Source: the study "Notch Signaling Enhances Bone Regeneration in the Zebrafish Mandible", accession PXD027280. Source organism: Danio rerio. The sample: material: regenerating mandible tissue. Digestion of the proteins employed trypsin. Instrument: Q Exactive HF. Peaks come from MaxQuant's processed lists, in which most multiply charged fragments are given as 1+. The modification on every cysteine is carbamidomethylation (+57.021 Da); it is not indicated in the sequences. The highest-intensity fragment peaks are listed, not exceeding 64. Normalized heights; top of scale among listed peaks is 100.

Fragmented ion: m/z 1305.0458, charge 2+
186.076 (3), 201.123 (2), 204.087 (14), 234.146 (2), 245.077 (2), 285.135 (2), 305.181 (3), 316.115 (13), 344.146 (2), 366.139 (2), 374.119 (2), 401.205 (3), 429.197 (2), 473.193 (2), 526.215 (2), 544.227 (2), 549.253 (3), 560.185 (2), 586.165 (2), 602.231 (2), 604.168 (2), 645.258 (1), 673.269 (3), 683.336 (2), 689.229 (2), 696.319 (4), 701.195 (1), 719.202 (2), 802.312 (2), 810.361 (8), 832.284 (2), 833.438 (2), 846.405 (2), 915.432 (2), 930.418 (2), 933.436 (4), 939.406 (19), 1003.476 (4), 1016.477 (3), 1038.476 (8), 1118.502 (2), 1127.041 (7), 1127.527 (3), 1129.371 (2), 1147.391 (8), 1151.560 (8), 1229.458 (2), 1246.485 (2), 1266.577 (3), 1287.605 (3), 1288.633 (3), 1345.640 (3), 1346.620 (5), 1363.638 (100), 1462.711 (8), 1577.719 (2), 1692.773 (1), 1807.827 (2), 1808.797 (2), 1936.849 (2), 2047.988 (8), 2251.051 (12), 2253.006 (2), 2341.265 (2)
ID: AEDIDEEDDDVPDLVENFDEASK (prob. 0.99)
Bonds covered: 18 of 22 | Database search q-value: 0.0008 | Source protein: Transcription factor BTF3 homolog 4 (btf3l4, Q6PC91) | Precursor neutral mass: 2608.077 Da | Order not shown by the fragments: A1-D3, D19-E20, S22-K23
Annotated peaks: y2 = 234.146; internal ED = 245.077; y3 = 305.181; b3 = 316.115; internal DID = 344.146; internal DEE = 374.119; a4 = 401.205; b4 = 429.197; b5-H2O = 526.215; b5 = 544.227; y5 = 549.253; b6 = 673.269; y6 = 696.319; b7 = 802.312; y7 = 810.361; y8 = 939.406; y9 = 1038.476; b10-H2O = 1129.371; b10 = 1147.391; y10 = 1151.560; y11 = 1266.577; y12-H2O = 1345.640; y12-NH3 = 1346.620; y12 = 1363.638; y13 = 1462.711; y14 = 1577.719; y15 = 1692.773; y17 = 1936.849